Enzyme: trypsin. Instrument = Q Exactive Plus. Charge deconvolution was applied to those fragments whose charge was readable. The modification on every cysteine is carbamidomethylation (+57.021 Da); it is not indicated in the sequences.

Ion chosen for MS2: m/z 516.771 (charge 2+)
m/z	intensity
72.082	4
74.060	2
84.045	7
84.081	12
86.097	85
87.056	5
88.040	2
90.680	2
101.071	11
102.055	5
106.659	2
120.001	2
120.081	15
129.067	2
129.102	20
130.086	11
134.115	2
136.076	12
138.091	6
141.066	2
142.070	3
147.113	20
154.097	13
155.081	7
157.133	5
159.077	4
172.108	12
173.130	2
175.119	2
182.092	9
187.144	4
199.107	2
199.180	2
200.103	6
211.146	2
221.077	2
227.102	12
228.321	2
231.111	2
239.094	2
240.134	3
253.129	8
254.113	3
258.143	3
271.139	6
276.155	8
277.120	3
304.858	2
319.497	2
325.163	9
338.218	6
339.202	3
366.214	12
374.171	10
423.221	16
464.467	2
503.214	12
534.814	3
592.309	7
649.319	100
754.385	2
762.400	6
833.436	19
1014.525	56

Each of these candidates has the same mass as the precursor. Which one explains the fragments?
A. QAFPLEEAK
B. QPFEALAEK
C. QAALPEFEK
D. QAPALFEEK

Selected: C, QAALPEFEK.

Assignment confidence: 99%
Assignments: 649.32 is y5, 86.10 is L/I immonium, 129.10 is y1-H2O, 147.11 is y1, 833.44 is y7, 423.22 is y3, 120.08 is F immonium, 366.21 is b4-H2O, 503.21 is internal-PEFE, 172.11 is a2, 84.08 is K-NH3 immonium, 227.10 is internal-PE, 130.09 is y1-NH3, 101.07 is a1, 374.17 is internal-PEF, 325.16 is y5++, 182.09 is b2-H2O, 253.13 is b3-H2O, 276.16 is y2, 592.31 is b6-H2O, 84.05 is E-H2O immonium, 762.40 is y6, 271.14 is b3, 200.10 is b2, 102.06 is E immonium, 254.11 is b3-NH3, 258.14 is y2-H2O, 277.12 is internal-EF, 199.11 is internal-PE-CO